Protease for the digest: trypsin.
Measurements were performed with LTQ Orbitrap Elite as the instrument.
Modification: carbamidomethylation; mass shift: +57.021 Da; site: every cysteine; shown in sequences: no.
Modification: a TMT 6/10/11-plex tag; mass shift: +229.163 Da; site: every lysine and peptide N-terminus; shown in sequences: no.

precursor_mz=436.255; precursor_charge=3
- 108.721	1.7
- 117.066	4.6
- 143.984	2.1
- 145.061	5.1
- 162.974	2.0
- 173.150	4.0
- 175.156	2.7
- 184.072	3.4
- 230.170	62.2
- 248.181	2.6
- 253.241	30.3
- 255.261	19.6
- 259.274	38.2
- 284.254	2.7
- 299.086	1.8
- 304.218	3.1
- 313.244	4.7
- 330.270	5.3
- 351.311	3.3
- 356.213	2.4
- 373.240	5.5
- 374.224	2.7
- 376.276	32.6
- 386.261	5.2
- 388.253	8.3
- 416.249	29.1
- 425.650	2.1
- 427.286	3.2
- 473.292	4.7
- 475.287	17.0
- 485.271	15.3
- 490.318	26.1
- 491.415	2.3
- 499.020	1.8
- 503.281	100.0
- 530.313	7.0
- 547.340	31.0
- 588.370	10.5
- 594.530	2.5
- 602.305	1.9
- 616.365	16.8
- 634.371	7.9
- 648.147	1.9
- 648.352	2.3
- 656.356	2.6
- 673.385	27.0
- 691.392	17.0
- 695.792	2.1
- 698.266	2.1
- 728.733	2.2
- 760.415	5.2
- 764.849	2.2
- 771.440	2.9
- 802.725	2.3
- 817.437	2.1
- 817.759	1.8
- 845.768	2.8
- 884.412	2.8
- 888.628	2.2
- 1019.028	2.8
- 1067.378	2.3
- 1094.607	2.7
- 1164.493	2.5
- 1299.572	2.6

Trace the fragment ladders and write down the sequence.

The precursor ion (m/z 436.255, charge 3+) has a neutral mass of 1305.743 Da.

y fragments, read from the C-terminus, starting with one water and one proton (19.018):
y1 376.276: +357.258 = K(+229.16)
y2 490.318: +114.042 = N
y3 547.340: +57.022 = G
y4 634.371: +87.031 = S
y5 691.392: +57.021 = G
Beyond the last y ion, up to the whole peptide (MH+): 615.36 = residues not identified by this step

Stepping through the b ions from the N-terminus, beginning from a proton (1.007):
b1 416.249: +415.242 = W with the terminal +229.16
b2 503.281: +87.032 = S
b3 616.365: +113.084 = L/I
b4 673.385: +57.020 = G
b5 760.415: +87.030 = S
b6 817.437: +57.022 = G
Beyond the last b ion, up to the whole peptide (MH+, less water): 471.30 = a gap that fits K(+229.16) + N (order open)

WSIGSGNK is the matched peptide, and its calculated mass is 1305.745 Da. The steps do not tell L from I, so the letters chosen there are not shown by the ladders.

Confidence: very strong, 99%
Marked peaks:
117.066	int(GS-CO)
145.061	int(GS)
230.170	intact tag
376.276	y1
388.253	a1
416.249	b1
473.292	y2-NH3
475.287	a2
485.271	b2-H2O
490.318	y2
503.281	b2
530.313	y3-NH3
547.340	y3
588.370	a3
616.365	b3
634.371	y4
673.385	b4
691.392	y5
760.415	b5
817.437	b6